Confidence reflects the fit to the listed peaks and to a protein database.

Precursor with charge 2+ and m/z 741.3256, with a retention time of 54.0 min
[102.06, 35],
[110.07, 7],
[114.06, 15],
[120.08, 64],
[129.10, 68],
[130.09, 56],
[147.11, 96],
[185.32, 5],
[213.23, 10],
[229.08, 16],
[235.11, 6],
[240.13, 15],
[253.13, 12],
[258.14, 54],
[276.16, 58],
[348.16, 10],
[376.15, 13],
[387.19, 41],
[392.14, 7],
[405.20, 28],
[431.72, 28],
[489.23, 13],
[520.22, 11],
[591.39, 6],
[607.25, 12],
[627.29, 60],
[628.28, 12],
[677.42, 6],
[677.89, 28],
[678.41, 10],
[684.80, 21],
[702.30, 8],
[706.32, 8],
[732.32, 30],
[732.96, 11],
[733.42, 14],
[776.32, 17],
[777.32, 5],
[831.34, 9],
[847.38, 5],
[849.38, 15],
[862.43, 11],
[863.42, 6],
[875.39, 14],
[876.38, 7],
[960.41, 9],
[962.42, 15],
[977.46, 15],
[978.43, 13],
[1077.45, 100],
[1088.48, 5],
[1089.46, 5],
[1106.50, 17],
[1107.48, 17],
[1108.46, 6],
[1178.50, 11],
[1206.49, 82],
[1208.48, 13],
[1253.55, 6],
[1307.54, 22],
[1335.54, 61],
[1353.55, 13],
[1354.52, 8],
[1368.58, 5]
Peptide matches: {"[+42.0106]-ADFEDRVSDEEK": "99%"}
Modified residues: acetylation on the N-terminus | Elemental formula: C61H92N16O27 | Error: +3.3 ppm | Share of listed intensity explained: 80% | Bond coverage: 11 of 11 | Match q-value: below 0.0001 | Source protein: F-actin-capping protein subunit alpha-1 (Capza1, P47753) | Location: 2-13 | Taxon: Mus musculus | Measured neutral mass: 1480.637 Da | Residues the ladder does not order: none
Labelled peaks:
102.06: imm. E
114.06: b1
120.08: imm. F
129.10: y1-H2O
130.09: y1-NH3
147.11: y1
229.08: b2
258.14: y2-H2O
276.16: y2
348.16: a3
376.15: b3
387.19: y3-H2O
392.14: int DFE
405.20: y3
431.72: y7^2+
489.23: y8^2+
520.22: y4
607.25: y5
627.29: y10^2+
684.80: y11^2+
706.32: y6
732.32: parent-H2O^2+
776.32: b6
862.43: y7
875.39: b7
962.42: b8
977.46: y8
1077.45: b9
1088.48: y9-H2O
1089.46: y9-NH3
1106.50: y9
1178.50: a10
1206.49: b10
1307.54: a11
1335.54: b11
1368.58: y11

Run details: Organism: Mus musculus. The digesting enzyme was trypsin. Spectra were recorded on Q Exactive HF using HCD fragmentation.